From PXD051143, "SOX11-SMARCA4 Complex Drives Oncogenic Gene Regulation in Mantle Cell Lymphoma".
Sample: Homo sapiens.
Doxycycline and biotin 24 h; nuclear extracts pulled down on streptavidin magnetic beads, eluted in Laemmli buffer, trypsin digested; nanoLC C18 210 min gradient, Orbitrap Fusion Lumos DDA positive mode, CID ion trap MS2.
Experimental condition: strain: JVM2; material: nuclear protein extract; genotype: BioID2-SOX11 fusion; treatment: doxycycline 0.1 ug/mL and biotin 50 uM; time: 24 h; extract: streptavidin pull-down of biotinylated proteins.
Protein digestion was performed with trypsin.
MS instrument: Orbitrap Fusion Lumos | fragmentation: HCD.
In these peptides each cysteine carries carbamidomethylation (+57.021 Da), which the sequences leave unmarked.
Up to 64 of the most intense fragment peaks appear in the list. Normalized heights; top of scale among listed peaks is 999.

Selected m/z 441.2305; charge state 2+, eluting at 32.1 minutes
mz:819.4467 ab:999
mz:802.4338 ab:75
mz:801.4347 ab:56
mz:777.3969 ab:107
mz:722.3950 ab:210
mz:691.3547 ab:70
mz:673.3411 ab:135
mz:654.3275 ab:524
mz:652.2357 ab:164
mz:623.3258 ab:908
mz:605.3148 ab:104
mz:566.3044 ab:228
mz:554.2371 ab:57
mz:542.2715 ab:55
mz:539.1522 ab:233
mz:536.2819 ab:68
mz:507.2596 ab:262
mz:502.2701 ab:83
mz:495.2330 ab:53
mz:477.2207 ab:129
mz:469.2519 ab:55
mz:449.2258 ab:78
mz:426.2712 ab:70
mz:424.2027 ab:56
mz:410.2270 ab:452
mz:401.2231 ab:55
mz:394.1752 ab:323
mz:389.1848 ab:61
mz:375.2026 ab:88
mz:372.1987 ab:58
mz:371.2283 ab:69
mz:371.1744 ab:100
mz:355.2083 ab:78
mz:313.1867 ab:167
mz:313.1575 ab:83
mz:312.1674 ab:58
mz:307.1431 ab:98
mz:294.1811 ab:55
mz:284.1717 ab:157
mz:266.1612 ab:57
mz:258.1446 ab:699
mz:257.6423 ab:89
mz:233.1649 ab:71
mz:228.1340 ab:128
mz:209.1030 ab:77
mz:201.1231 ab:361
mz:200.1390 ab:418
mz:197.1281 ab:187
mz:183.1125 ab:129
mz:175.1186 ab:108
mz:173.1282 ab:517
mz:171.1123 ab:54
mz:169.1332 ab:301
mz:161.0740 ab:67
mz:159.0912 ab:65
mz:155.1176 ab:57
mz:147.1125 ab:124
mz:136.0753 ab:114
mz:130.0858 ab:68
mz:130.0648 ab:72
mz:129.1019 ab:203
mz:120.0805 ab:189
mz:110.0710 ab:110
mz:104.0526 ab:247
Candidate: NLFISCK
Posterior probability: 98%
Chemical formula: C39H64N10O11S
Precursor mass error: -1.4 ppm
Cleavages seen: 5 of 6
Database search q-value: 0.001
Source protein: Lamina-associated polypeptide 2, isoform alpha (TMPO, P42166)
Observed mass: 880.446 Da
Peaks accounted for:
mz:819.4467 ab:999 none
mz:802.4338 ab:75 none
mz:801.4347 ab:56 none
mz:777.3969 ab:107 none
mz:722.3950 ab:210 none
mz:691.3547 ab:70 none
mz:673.3411 ab:135 none
mz:654.3275 ab:524 y5
mz:652.2357 ab:164 none
mz:623.3258 ab:908 none
mz:605.3148 ab:104 none
mz:566.3044 ab:228 none
mz:554.2371 ab:57 none
mz:542.2715 ab:55 none
mz:539.1522 ab:233 none
mz:536.2819 ab:68 none
mz:507.2596 ab:262 y4
mz:502.2701 ab:83 none
mz:495.2330 ab:53 none
mz:477.2207 ab:129 none
mz:469.2519 ab:55 none
mz:449.2258 ab:78 none
mz:426.2712 ab:70 none
mz:424.2027 ab:56 none
mz:410.2270 ab:452 none
mz:401.2231 ab:55 none
mz:394.1752 ab:323 y3
mz:389.1848 ab:61 none
mz:375.2026 ab:88 b3
mz:372.1987 ab:58 none
mz:371.2283 ab:69 none
mz:371.1744 ab:100 none
mz:355.2083 ab:78 none
mz:313.1867 ab:167 none
mz:313.1575 ab:83 none
mz:312.1674 ab:58 none
mz:307.1431 ab:98 y2
mz:294.1811 ab:55 none
mz:284.1717 ab:157 none
mz:266.1612 ab:57 none
mz:258.1446 ab:699 none
mz:257.6423 ab:89 none
mz:233.1649 ab:71 none
mz:228.1340 ab:128 b2
mz:209.1030 ab:77 none
mz:201.1231 ab:361 none
mz:200.1390 ab:418 a2
mz:197.1281 ab:187 none
mz:183.1125 ab:129 none
mz:175.1186 ab:108 none
mz:173.1282 ab:517 none
mz:171.1123 ab:54 none
mz:169.1332 ab:301 none
mz:161.0740 ab:67 none
mz:159.0912 ab:65 none
mz:155.1176 ab:57 none
mz:147.1125 ab:124 y1
mz:136.0753 ab:114 none
mz:130.0858 ab:68 y1-NH3
mz:130.0648 ab:72 none
mz:129.1019 ab:203 y1-H2O
mz:120.0805 ab:189 imm F
mz:110.0710 ab:110 none
mz:104.0526 ab:247 none
Probable co-eluting peptide: ISLGMPVGPNAHK (3+), giving b2 = 201.1231; y2 = 284.1717; y3 = 355.2083; b4 = 371.2283; y4 = 469.2519; b5 = 502.2701; y5 = 566.3044; y6 = 623.3258; y7 = 722.3950; y8 = 819.4467